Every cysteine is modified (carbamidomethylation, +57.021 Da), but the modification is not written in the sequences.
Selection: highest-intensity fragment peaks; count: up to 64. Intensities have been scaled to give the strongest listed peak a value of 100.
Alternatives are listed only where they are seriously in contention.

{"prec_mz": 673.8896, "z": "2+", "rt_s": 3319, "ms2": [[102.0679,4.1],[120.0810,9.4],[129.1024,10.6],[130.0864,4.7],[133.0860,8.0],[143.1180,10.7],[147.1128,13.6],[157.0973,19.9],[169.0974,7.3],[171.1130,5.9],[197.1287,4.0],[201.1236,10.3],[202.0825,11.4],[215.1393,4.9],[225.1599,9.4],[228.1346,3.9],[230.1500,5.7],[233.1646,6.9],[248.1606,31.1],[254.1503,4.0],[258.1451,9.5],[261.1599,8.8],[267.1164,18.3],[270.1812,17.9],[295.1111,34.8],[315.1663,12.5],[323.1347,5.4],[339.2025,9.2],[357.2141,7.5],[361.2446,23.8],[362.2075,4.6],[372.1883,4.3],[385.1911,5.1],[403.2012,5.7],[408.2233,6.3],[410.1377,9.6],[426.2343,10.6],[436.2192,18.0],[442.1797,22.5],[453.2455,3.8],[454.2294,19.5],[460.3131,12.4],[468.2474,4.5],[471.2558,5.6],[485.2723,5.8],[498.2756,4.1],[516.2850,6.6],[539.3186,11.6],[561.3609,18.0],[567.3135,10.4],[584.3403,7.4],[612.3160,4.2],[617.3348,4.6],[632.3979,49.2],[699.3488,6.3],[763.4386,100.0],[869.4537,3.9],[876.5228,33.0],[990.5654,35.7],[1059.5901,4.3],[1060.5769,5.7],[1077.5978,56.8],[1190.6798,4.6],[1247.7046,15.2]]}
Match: VGLSNLMATVITK 0.99
PTMs: none
Calculated monoisotopic mass: 1345.7639 Da
Precursor error: +0.5 ppm
Backbone bonds with an ion: 12 of 12
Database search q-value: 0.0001
Protein's organism: Synechocystis sp.
Observed mass: 1345.765 Da
Labelled peaks:
* 763.4386 = y7
* 1077.5978 = y10
* 632.3979 = y6
* 990.5654 = y9
* 876.5228 = y8
* 248.1606 = y2
* 361.2446 = y3
* 157.0973 = b2
* 454.2294 = b5-NH3
* 561.3609 = y5
* 270.1812 = b3
* 1247.7046 = y12
* 147.1128 = y1
* 315.1663 = int. LSN
* 460.3131 = y4
* 202.0825 = int. SN
* 143.1180 = int. GL-CO
* 129.1024 = a2
* 567.3135 = b6-NH3
* 201.1236 = int. LS
* 258.1451 = int. GLS
* 339.2025 = b4-H2O
* 357.2141 = b4
* 584.3403 = b6
* 171.1130 = int. GL
* 403.2012 = int. MATV
* 1060.5769 = y10-NH3
* 230.1500 = y2-H2O
* 471.2558 = b5
* 215.1393 = int. IT
* 130.0864 = y1-NH3
* 1190.6798 = y11
* 1059.5901 = y10-H2O
* 372.1883 = int. GLSN
* 197.1287 = int. IT-H2O
* 228.1346 = int. NL
* 869.4537 = b9-H2O
* 453.2455 = b5-H2O

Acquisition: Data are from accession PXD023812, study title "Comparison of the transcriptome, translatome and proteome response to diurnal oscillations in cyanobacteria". Species sampled: Synechocystis sp. PCC 6803 substr. GT-I. Sample details: strain: PCC 6803 substrain GT-I; material: cells; medium: BG-11; setting: turbidostat photobioreactor, artificial day-night light regime, 7% CO2. Proteins were digested with trypsin. Instrument: Q Exactive HF; fragmentation: HCD.